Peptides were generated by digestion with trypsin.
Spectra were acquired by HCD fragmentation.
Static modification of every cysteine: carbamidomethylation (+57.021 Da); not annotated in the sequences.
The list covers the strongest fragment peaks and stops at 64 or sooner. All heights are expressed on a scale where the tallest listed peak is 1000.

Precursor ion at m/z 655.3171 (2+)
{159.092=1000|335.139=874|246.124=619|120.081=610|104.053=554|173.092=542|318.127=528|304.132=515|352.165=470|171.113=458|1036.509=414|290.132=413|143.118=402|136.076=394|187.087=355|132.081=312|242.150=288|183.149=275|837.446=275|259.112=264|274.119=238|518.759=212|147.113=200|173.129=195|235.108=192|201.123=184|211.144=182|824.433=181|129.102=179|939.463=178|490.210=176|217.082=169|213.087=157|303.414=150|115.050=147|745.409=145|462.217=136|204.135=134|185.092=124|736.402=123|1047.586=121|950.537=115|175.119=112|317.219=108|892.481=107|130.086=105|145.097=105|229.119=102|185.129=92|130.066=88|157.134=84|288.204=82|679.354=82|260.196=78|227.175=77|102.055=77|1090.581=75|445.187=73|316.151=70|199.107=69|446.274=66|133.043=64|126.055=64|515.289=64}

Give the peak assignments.
120.081: immonium F, 129.102: y1-H2O, 130.086: y1-NH3, 147.113: y1, 159.092: immonium W, 246.124: a2, 260.196: y2, 274.119: b2, 446.274: y3, 518.759: y9 2+, 824.433: y7, 939.463: y8, 1036.509: y9

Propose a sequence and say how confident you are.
{"SWPDSGSFWLK": "99%"}

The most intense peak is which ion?
At m/z 159.092 the ion is immonium W, which denotes the immonium ion of tryptophan.

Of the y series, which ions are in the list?
y1, y2, y3, y7, y8 and y9.

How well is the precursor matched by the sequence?
We calculate m/z 655.3142, so the error is +4.4 ppm.

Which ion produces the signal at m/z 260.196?
m/z 260.196 = y2; the last 2 residues (LK), charge 1+.